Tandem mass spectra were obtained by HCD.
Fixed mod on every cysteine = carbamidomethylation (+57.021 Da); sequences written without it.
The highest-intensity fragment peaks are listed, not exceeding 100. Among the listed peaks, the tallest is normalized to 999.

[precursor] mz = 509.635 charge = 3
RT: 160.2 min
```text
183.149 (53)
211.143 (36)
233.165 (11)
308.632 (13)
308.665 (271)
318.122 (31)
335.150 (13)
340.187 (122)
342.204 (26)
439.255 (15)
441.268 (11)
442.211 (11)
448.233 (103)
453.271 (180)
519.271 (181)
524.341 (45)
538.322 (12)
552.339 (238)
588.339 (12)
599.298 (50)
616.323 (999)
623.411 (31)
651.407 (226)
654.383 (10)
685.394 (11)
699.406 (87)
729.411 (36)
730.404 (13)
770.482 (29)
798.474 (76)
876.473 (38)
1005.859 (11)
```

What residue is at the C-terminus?
R (arginine).

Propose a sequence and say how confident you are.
{"PIELVVFLPALCR": "secure, 99%"}

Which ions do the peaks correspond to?
183.149 (a2); 211.143 (b2); 308.665 (y5 2+); 318.122 (y2-NH3); 335.150 (y2); 340.187 (b3); 342.204 (internal ELV); 441.268 (internal ELVV); 442.211 (internal PALC); 448.233 (y3); 453.271 (b4); 519.271 (y4); 524.341 (a5); 552.339 (b5); 599.298 (y5-NH3); 616.323 (y5); 623.411 (a6); 651.407 (b6); 729.411 (y6); 770.482 (a7); 798.474 (b7); 876.473 (y7)

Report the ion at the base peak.
The signal at m/z 616.323 corresponds to y5, namely the last 5 residues (PALCR), charge 1+.